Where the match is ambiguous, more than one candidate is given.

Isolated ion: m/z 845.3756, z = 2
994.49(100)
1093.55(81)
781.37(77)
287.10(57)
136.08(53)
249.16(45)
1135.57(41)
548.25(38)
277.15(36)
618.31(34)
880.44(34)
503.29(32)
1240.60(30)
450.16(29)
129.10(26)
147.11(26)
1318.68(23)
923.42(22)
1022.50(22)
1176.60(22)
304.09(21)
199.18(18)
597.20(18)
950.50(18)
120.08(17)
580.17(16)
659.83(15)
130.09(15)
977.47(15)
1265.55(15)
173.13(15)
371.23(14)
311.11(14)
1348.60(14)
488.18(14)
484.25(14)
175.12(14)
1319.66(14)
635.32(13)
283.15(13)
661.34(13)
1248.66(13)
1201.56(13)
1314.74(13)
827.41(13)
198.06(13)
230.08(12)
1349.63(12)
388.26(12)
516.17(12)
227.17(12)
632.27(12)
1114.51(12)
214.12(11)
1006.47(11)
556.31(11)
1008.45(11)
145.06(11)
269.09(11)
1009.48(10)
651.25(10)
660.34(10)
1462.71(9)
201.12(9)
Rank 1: DGNYM[+15.9949]VNVYDDQLK
Reliability: 0.99
Mods: oxidation on M5 | Chemical formula: C72H108N18O27S | Calculated mass: 1688.7352 Da | Mass error: +0.9 ppm | Bond coverage: 10 of 13 | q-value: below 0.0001 | Residues whose order the peaks leave open: D1-N3, Q12-L13
Interpreted peaks:
m/z 994.49: y(8)+
m/z 1093.55: y(9)+
m/z 781.37: y(6)+
m/z 287.10: b(3)+
m/z 136.08: Imm-Y
m/z 618.31: y(5)+
m/z 880.44: y(7)+
m/z 503.29: y(4)+
m/z 1240.60: y(10)+
m/z 450.16: b(4)+
m/z 129.10: y(1)-H2O+
m/z 147.11: y(1)+
m/z 1176.60: y(10)-CH4SO+
m/z 597.20: b(5)+
m/z 580.17: b(5)-NH3+
m/z 130.09: y(1)-NH3+
m/z 977.47: y(8)-NH3+
m/z 371.23: y(3)-NH3+
m/z 311.11: internal YM[+15.9949]
m/z 388.26: y(3)+
m/z 632.27: b(6)-CH4SO+
m/z 214.12: internal VN
m/z 145.06: a(2)+
m/z 269.09: b(3)-H2O+

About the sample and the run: The sample originates from Maribacter sp. MAR_2009_72. Sample details: strain: MAR_2009_72 (DSM 29384); material: cells; medium: HaHa_100V with 0.3 g/L casamino acids; treatment: galactose; dose: 2 g/L; time: harvest at OD600 0.25. Peptides were generated by digestion with trypsin. Which instrument and fragmentation? Q Exactive HF and HCD.